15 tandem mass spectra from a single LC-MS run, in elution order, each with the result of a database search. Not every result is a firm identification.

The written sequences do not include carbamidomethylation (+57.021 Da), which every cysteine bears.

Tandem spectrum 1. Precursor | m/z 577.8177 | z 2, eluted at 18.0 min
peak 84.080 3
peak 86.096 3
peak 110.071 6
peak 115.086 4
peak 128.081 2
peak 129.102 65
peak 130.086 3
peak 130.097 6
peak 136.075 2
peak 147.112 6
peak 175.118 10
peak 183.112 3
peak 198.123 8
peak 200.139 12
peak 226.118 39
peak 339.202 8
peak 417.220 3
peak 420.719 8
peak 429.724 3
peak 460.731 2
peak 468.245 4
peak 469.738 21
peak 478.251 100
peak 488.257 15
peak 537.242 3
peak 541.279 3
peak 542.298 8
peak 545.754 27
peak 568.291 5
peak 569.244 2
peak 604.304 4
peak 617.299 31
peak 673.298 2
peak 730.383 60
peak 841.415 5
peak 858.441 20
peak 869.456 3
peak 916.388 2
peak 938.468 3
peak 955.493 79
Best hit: AKPQIEANQR (confidence 99%)
Annotated peaks:
175.118	y(1)+ +R
417.220	y(3)+ +NQ
488.257	y(4)+ +A
617.299	y(5)+ +E
730.383	y(6)+ +I
858.441	y(7)+ +Q
429.724	y(7)++
955.493	y(8)+ +P
478.251	y(8)++
542.298	y(9)++ +K
200.139	b(2)+ +AK
841.415	y(7)-NH3+
420.719	y(7)-H2O++
938.468	y(8)-NH3+
469.738	y(8)-NH3++
183.112	b(2)-NH3+
198.123	internal PQ-CO
226.118	internal PQ
339.202	internal PQI
468.245	internal PQIE
84.080	immonium K-NH3
86.096	immonium L/I

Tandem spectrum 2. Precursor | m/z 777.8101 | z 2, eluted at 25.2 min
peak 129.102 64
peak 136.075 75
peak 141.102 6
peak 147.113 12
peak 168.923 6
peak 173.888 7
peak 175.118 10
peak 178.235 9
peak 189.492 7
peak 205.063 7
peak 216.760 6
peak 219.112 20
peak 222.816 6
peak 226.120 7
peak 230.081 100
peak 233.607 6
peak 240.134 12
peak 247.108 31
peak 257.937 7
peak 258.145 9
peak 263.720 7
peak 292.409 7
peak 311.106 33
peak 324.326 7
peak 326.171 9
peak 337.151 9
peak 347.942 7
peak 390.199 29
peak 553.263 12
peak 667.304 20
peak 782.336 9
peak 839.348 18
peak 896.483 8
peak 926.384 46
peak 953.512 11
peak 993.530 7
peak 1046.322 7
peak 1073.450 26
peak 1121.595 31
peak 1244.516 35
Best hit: YM[+15.9949]GNFSGDNYNEK (confidence 99%)
Annotated peaks:
147.113	y(1)+ +K
390.199	y(3)+ +NE
553.263	y(4)+ +Y
667.304	y(5)+ +N
782.336	y(6)+ +D
839.348	y(7)+ +G
926.384	y(8)+ +S
1073.450	y(9)+ +F
1244.516	y(11)+ +GN
311.106	b(2)+ +YM[+15.9949]
129.102	y(1)-H2O+
258.145	y(2)-H2O+
247.108	b(2)-CH4SO+
205.063	internal M[+15.9949]G
136.075	immonium Y

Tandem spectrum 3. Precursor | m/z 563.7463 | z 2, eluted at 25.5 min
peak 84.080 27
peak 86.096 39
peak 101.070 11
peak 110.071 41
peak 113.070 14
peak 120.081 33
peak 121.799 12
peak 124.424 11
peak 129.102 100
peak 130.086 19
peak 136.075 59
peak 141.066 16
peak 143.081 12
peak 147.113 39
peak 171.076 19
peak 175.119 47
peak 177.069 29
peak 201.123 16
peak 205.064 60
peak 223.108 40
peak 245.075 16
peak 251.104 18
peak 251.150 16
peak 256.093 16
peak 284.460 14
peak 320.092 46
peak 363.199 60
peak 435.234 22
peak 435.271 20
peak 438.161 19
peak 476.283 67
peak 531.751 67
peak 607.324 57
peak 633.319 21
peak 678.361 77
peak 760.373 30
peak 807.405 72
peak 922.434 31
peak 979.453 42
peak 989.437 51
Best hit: M[+15.9949]GDEAMLSTR (confidence 99%)
Annotated peaks:
175.119	y(1)+ +R
363.199	y(3)+ +ST
476.283	y(4)+ +L
607.324	y(5)+ +M
678.361	y(6)+ +A
807.405	y(7)+ +E
922.434	y(8)+ +D
979.453	y(9)+ +G
205.064	b(2)+ +M[+15.9949]G
320.092	b(3)+ +D
141.066	b(2)-CH4SO+
256.093	b(3)-CH4SO+
177.069	a(2)+
531.751	parent-CH4SO++
201.123	internal LS
245.075	internal DE
86.096	immonium L/I

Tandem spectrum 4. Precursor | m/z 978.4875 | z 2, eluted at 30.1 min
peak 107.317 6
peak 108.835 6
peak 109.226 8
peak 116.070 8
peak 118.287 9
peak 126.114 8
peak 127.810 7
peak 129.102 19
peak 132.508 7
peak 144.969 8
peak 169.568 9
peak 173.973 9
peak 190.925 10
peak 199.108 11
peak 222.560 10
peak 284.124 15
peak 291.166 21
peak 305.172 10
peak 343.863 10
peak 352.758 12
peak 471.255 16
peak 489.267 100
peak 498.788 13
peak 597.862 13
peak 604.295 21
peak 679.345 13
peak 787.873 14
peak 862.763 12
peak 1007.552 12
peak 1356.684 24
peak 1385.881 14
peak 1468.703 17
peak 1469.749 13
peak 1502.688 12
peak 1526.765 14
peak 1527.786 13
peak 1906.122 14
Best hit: ATEQGISFDKFKDPTSGK (confidence 90%)
Annotated peaks:
291.166	y(3)+ +SGK
489.267	y(5)+ +PT
604.295	y(6)+ +D
1007.552	y(9)+ +KFK
1356.684	y(12)+ +SFD
1469.749	y(13)+ +I
1526.765	y(14)+ +G
129.102	y(1)-H2O+
471.255	y(5)-H2O+
284.124	b(3)-H2O+
199.108	internal PT

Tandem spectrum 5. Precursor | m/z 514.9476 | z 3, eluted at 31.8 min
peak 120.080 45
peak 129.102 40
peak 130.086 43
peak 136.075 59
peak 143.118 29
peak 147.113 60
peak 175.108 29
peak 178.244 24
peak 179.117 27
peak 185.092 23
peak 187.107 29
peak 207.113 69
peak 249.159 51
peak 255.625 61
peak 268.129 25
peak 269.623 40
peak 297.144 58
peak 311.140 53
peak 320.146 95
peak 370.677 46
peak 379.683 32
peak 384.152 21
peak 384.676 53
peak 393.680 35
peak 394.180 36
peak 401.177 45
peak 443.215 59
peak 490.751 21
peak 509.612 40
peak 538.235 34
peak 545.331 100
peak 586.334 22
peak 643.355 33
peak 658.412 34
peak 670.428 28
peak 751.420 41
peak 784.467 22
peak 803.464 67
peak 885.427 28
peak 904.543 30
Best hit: REDHTFVLPTSIK (confidence 99%)
Annotated peaks:
147.113	y(1)+ +K
545.331	y(5)+
658.412	y(6)+ +L
904.543	y(8)+ +FV
401.177	b(3)+ +RED
538.235	b(4)+ +H
269.623	b(4)++
320.146	b(5)++ +T
393.680	b(6)++ +F
885.427	b(7)+ +V
443.215	b(7)++
129.102	y(1)-H2O+
130.086	y(1)-NH3+
384.152	b(3)-NH3+
311.140	b(5)-H2O++
384.676	b(6)-H2O++
490.751	b(8)-H2O++
120.080	immonium F

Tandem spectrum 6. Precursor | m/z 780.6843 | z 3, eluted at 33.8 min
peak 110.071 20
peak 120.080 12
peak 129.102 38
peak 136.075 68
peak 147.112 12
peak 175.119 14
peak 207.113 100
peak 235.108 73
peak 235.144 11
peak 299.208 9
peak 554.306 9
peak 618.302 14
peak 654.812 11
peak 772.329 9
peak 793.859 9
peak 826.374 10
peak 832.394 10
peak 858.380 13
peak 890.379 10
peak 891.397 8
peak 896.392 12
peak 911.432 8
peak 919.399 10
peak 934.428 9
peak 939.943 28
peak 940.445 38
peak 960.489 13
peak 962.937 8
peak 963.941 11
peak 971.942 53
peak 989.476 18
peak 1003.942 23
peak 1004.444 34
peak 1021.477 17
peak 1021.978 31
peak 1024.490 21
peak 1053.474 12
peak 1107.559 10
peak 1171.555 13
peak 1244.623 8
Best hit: AYVGGIEYDHFKYDM[+15.9949]VM[+15.9949]GGR (confidence 60%)
Annotated peaks:
175.119	y(1)+ +R
890.379	y(14)++
1003.942	y(17)++ +GGI
1053.474	y(18)++ +V
235.108	b(2)+ +AY
618.302	y(6)-CH4SO+
896.392	y(8)-CH4SO+
1024.490	y(9)-CH4SO+
1171.555	y(10)-CH4SO+
858.380	y(14)-CH4SO++
971.942	y(17)-CH4SO++
1021.477	y(18)-CH4SO++
207.113	a(2)+
110.071	immonium H
120.080	immonium F
136.075	immonium Y
1004.444	y(17)++ isotope
1021.978	y(18)-CH4SO++ isotope

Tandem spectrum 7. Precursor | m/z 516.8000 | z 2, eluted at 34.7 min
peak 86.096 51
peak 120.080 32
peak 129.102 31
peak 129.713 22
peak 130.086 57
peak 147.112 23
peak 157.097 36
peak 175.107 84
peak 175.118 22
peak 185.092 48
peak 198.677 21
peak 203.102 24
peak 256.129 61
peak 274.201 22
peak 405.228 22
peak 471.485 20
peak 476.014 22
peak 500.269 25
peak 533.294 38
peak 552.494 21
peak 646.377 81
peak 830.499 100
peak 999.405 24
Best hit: TTAILSDIAK (confidence 90%)
Annotated peaks:
147.112	y(1)+ +K
533.294	y(5)+
646.377	y(6)+ +L
830.499	y(8)+ +AI
203.102	b(2)+ +TT
129.102	y(1)-H2O+
130.086	y(1)-NH3+
185.092	b(2)-H2O+
256.129	b(3)-H2O+
175.107	a(2)+
86.096	immonium L/I

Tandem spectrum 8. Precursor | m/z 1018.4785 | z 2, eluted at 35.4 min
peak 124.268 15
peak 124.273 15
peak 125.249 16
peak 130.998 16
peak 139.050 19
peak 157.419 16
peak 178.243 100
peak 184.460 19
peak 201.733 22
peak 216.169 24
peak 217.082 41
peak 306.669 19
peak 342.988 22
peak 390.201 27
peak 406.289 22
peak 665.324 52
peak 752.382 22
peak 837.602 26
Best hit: SELPTVENNSNSVFQNEK (confidence 60%)
Annotated peaks:
390.201	y(3)+ +NEK
665.324	y(5)+ +FQ
217.082	b(2)+ +SE

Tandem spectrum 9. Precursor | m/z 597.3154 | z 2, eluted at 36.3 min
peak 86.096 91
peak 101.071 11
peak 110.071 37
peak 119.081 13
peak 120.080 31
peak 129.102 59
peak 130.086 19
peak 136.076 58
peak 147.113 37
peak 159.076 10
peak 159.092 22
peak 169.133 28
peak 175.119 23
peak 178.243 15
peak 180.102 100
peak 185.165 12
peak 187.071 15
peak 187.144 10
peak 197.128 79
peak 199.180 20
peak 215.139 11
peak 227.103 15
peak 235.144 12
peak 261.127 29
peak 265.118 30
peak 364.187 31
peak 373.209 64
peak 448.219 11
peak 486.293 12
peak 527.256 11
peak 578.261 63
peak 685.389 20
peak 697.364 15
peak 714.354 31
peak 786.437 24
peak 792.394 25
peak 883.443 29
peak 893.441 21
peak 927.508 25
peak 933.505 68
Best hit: LM[+15.9949]FTAQLPEK (confidence 99%)
Annotated peaks:
147.113	y(1)+ +K
373.209	y(3)+ +PE
486.293	y(4)+ +L
685.389	y(6)+ +AQ
786.437	y(7)+ +T
933.505	y(8)+ +F
261.127	b(2)+ +LM[+15.9949]
129.102	y(1)-H2O+
130.086	y(1)-NH3+
197.128	b(2)-CH4SO+
448.219	internal FTAQ
86.096	immonium L/I
101.071	immonium Q
120.080	immonium F

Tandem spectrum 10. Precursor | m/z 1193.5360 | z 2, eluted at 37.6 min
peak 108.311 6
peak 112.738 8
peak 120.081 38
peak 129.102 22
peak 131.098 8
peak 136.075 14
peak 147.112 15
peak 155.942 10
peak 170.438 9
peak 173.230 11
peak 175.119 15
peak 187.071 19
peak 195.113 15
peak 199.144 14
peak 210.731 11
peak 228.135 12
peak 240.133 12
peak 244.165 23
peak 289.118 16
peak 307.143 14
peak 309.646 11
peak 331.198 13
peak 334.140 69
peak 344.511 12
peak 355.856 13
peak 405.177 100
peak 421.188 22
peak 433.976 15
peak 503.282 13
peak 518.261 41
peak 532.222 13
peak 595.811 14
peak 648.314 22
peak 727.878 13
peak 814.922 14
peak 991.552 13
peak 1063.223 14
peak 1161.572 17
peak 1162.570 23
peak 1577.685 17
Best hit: DAFAIINADDKNGM[+15.9949]VM[+15.9949]VQNCK (confidence 90%)
Annotated peaks:
147.112	y(1)+ +K
307.143	y(2)+ +C
421.188	y(3)+ +N
648.314	y(5)+ +VQ
187.071	b(2)+ +DA
334.140	b(3)+ +F
405.177	b(4)+ +A
518.261	b(5)+ +I
129.102	y(1)-H2O+
532.222	y(4)-NH3+
228.135	internal IN
120.081	immonium F

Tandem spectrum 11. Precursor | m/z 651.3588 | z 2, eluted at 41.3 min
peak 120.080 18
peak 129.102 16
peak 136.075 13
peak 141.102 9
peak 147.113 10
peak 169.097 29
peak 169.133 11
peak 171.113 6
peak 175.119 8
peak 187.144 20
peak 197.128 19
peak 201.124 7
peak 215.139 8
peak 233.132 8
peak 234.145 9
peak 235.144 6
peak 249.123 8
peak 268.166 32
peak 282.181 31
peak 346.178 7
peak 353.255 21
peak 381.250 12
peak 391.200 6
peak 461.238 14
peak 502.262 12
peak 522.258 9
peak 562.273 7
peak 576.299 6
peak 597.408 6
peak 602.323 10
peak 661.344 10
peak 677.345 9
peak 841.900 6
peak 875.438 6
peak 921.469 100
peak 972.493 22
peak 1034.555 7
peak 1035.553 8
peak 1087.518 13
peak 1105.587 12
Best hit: VPALPFTVQDSK (confidence 99%)
Annotated peaks:
147.113	y(1)+ +K
234.145	y(2)+ +S
576.299	y(5)+ +VQD
677.345	y(6)+ +T
921.469	y(8)+ +PF
461.238	y(8)++
1034.555	y(9)+ +L
1105.587	y(10)+ +A
197.128	b(2)+ +VP
268.166	b(3)+ +A
381.250	b(4)+ +L
129.102	y(1)-H2O+
169.133	a(2)+
353.255	a(4)+
141.102	internal PA-CO
169.097	internal PA
201.124	internal TV
249.123	internal FT
282.181	internal PAL
346.178	internal PFT
120.080	immonium F
1035.553	y(9)+ isotope

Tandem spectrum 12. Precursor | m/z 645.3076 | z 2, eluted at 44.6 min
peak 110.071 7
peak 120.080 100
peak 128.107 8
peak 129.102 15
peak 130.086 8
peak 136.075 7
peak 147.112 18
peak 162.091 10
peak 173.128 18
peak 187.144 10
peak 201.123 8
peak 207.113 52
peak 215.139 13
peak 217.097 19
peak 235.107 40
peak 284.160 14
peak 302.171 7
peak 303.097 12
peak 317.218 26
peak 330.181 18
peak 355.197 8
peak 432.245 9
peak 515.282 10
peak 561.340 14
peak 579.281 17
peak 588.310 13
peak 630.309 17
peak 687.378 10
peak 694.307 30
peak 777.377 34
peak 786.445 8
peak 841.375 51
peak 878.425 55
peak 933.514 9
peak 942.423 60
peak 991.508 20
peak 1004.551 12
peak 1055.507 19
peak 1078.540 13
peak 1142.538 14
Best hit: FSLTFDM[+15.9949]DGLK (confidence 99%)
Annotated peaks:
147.112	y(1)+ +K
317.218	y(3)+ +GL
432.245	y(4)+ +D
579.281	y(5)+ +M[+15.9949]
694.307	y(6)+ +D
841.375	y(7)+ +F
942.423	y(8)+ +T
1055.507	y(9)+ +L
1142.538	y(10)+ +S
235.107	b(2)+ +FS
129.102	y(1)-H2O+
130.086	y(1)-NH3+
515.282	y(5)-CH4SO+
630.309	y(6)-CH4SO+
777.377	y(7)-CH4SO+
878.425	y(8)-CH4SO+
991.508	y(9)-CH4SO+
1078.540	y(10)-CH4SO+
217.097	b(2)-H2O+
330.181	b(3)-H2O+
207.113	a(2)+
173.128	internal SL-CO
187.144	internal LT-CO
201.123	internal SL
215.139	internal LT
284.160	internal SLT-H2O
302.171	internal SLT
120.080	immonium F

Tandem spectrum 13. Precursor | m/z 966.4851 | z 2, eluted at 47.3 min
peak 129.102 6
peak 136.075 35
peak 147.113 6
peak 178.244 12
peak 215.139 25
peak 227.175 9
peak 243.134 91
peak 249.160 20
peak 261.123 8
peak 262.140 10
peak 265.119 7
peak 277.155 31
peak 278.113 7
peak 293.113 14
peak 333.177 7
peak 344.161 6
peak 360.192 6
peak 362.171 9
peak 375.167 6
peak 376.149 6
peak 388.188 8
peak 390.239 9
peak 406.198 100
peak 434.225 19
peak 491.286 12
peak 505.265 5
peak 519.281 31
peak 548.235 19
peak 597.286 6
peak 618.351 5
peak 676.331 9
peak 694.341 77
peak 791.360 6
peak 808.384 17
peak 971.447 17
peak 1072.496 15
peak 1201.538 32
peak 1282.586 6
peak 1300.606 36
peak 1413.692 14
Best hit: IEYLIVETYNPYTADK (confidence 99%)
Annotated peaks:
147.113	y(1)+ +K
262.140	y(2)+ +D
333.177	y(3)+ +A
434.225	y(4)+ +T
597.286	y(5)+ +Y
694.341	y(6)+ +P
808.384	y(7)+ +N
971.447	y(8)+ +Y
1072.496	y(9)+ +T
1201.538	y(10)+ +E
1300.606	y(11)+ +V
1413.692	y(12)+ +I
243.134	b(2)+ +IE
406.198	b(3)+ +Y
519.281	b(4)+ +L
129.102	y(1)-H2O+
676.331	y(6)-H2O+
791.360	y(7)-NH3+
1282.586	y(11)-H2O+
388.188	b(3)-H2O+
215.139	a(2)+
491.286	a(4)+
227.175	internal LI
249.160	internal YL-CO
261.123	internal PY
265.119	internal TY
277.155	internal YL
278.113	internal YN
293.113	internal EY
344.161	internal PYT-H2O
362.171	internal PYT
375.167	internal YNP
390.239	internal YLI
548.235	internal PYTAD
136.075	immonium Y

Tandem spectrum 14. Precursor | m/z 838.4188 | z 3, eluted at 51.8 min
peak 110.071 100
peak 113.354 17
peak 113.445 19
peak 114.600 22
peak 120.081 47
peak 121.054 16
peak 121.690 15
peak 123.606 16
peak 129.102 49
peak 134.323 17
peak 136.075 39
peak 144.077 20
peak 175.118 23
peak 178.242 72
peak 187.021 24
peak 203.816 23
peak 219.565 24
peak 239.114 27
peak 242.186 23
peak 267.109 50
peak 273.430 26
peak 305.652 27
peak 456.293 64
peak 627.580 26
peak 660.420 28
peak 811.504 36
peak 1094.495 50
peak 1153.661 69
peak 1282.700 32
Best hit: HEQGWVDELHENLDELIPAIR (confidence 90%)
Annotated peaks:
175.118	y(1)+ +R
456.293	y(4)+ +PAI
811.504	y(7)+ +ELI
1153.661	y(10)+ +NLD
1282.700	y(11)+ +E
267.109	b(2)+ +HE
1094.495	b(9)+
239.114	a(2)+
110.071	immonium H

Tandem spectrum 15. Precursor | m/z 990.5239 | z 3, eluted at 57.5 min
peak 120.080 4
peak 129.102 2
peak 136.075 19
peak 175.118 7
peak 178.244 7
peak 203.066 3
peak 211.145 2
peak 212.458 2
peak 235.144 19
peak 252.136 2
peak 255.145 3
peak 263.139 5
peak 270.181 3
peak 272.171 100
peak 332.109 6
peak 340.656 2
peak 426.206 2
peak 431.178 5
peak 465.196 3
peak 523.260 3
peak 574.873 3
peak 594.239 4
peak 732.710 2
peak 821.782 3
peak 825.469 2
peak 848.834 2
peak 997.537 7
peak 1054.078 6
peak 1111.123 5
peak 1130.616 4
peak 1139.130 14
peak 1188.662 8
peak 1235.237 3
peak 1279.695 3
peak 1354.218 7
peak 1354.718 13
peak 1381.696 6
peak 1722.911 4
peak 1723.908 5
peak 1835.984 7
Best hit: YVSDEVGLLTLNDILQELEKPGRDPR (confidence 90%)
Annotated peaks:
175.118	y(1)+ +R
272.171	y(2)+ +P
825.469	y(7)+
997.537	y(17)++
1054.078	y(18)++ +L
1139.130	y(20)++ +GL
1188.662	y(21)++ +V
1354.218	y(24)++ +SDE
263.139	b(2)+ +YV
465.196	b(4)+ +SD
594.239	b(5)+ +E
255.145	y(2)-NH3+
1130.616	y(20)-NH3++
235.144	a(2)+
203.066	internal SD
270.181	internal VGL
332.109	internal SDE
426.206	internal PGRD
431.178	internal VSDE
523.260	internal PGRDP
136.075	immonium Y
1354.718	y(24)++ isotope

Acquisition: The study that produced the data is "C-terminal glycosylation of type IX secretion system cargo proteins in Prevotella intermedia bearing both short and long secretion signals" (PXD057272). The sample was taken from Prevotella intermedia ATCC 25611 = DSM 20706. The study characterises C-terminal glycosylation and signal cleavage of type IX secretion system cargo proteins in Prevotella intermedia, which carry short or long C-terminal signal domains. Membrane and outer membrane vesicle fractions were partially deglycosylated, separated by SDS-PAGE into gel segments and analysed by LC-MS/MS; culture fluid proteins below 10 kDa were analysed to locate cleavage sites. Experimental condition: strain: ATCC 25611; medium: brain-heart infusion and tryptic soy broth with hemin, vitamin K and cysteine; time: 24 h growth. The proteins had been digested by trypsin. The data come from Orbitrap Fusion Lumos.